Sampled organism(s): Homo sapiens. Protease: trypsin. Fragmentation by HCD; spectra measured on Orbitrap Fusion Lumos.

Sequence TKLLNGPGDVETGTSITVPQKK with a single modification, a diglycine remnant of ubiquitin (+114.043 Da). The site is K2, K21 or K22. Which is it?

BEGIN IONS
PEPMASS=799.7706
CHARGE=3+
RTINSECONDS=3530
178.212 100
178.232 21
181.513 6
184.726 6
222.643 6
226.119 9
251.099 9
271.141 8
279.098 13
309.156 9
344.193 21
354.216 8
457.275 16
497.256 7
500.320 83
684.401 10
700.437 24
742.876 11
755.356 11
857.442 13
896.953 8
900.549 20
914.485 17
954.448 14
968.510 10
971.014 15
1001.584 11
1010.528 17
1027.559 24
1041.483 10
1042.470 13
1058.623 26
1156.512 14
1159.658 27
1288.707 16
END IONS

It is on K2, making the peptide TK[GG]LLNGPGDVETGTSITVPQKK. On the basis of y4 at 500.320, y10 at 1058.623 and y11 at 1159.658, the site that fits is K2, not K21. Looking at y4 at 500.320, y10 at 1058.623 and y11 at 1159.658, the match is with K2, not with K22.

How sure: 0.99
Marked peaks: 226.12 -> int(PQ); 344.19 -> b2; 354.22 -> int(PQK); 457.28 -> b3; 497.26 -> b9-NH3 2+; 500.32 -> y4; 684.40 -> b5; 700.44 -> y6; 857.44 -> y17 2+; 900.55 -> y8; 914.49 -> y18 2+; 971.01 -> y19 2+; 1001.58 -> y9; 1010.53 -> b9; 1027.56 -> y20 2+; 1058.62 -> y10; 1159.66 -> y11; 1288.71 -> y12